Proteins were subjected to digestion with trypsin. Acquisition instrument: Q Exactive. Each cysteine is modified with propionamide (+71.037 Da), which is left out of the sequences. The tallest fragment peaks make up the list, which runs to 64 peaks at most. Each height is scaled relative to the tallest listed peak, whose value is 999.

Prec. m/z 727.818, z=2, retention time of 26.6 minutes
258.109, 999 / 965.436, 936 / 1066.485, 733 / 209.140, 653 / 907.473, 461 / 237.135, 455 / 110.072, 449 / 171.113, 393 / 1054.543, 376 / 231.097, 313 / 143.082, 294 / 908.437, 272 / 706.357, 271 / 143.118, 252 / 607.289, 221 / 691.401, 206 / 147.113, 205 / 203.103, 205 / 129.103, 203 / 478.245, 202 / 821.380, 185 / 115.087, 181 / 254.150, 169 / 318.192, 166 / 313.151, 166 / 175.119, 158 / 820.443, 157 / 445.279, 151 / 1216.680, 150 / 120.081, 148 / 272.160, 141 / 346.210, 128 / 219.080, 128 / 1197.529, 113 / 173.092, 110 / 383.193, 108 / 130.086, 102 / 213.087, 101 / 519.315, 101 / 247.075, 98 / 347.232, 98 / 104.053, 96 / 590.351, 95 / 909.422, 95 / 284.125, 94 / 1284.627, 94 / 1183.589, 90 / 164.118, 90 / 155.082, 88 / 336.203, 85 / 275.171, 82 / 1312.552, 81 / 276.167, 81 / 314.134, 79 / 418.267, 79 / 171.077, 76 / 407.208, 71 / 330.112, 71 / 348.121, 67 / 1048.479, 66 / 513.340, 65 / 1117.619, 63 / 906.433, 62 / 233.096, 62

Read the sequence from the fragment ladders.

In neutral form, the 2+ precursor at m/z 727.818 has a mass of 1453.621 Da.

The y series goes from the C-terminus, and its starting value is water plus a proton (19.018):
y1 175.119: +156.101 = R
y2 276.167: +101.048 = T
y3 407.208: +131.041 = M
y4 478.245: +71.037 = A
y5 607.289: +129.044 = E
y6 706.357: +99.068 = V
y7 821.380: +115.023 = D
y9 965.436: +144.056 = a gap that may be G + S (this step gives no order)
y10 1066.485: +101.049 = T
y11 1197.529: +131.044 = M
y12 1312.552: +115.023 = D
From the end of the y ladder to the whole peptide (MH+): 142.08 = maybe A + A

In the b series, reading runs from the N-terminus and begins at a proton (1.007):
b2 143.082: +142.075 = maybe A + A
b3 258.109: +115.027 = D

Combined: [142.075]DMT[144.056]DVEAMTR. These steps give only the mass of each gap.

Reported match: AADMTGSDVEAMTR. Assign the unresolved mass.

AA weighs 142.074, for the gap of 142.075.
GS weighs 144.053, for the gap of 144.056.
Calculated mass 1453.618 Da; observed 1453.621 Da.

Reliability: 99%
Peak assignments: Imm-M (104.053), a2+ (115.087), b2+ (143.082), y1+ (175.119), b3+ (258.109), y2+ (276.167), int(DMT-H2O) (330.112), int(DMT) (348.121), y3+ (407.208), y4+ (478.245), y5+ (607.289), y6+ (706.357), y7+ (821.380), y9+ (965.436), y10-H2O+ (1048.479), y10+ (1066.485), y11+ (1197.529), y12+ (1312.552)
Probably co-isolated: VATEFSETATATVK (2+), giving y1+ (147.113), b2+ (171.113), b3+ (272.160), y3+ (347.232), y4+ (418.267), y5+ (519.315), y6+ (590.351), y7+ (691.401), y8+ (820.443), y9+ (907.473), y10+ (1054.543), y11+ (1183.589), y12+ (1284.627)